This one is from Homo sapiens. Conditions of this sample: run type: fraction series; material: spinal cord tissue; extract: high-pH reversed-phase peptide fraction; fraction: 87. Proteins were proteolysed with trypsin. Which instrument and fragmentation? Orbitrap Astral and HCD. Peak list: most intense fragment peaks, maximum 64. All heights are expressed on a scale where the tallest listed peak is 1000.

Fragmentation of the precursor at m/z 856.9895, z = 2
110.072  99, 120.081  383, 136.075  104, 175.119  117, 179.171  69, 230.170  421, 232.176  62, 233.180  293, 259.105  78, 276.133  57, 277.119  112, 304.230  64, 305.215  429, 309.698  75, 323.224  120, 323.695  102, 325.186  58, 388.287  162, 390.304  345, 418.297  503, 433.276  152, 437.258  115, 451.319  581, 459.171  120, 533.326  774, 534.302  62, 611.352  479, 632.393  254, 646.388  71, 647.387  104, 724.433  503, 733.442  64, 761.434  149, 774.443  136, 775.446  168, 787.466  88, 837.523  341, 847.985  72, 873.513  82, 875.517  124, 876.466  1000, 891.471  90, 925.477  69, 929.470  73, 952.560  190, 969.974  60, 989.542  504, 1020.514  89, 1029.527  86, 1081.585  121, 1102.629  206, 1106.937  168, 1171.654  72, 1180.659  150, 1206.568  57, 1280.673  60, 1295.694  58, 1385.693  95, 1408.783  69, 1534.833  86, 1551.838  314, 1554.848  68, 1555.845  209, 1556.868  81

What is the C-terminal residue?
Lysine (K).

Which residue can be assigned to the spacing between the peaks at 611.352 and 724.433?
Gap: 113.081 | Match: leucine or isoleucine (L/I) | Residue mass: 113.084

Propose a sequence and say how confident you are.
[TMTpro]-IDVEDILC[Carbamidomethyl]K[TMTpro] (99%)

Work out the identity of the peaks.
305.215	intact tag
390.304	a1
418.297	b1
451.319	y1
459.171	int DVED
533.326	b2
611.352	y2
632.393	b3
724.433	y3
733.442	a4
761.434	b4
837.523	y4
847.985	p-H2O++
876.466	b5
952.560	y5
989.542	b6
1081.585	y6
1102.629	b7
1180.659	y7
1295.694	y8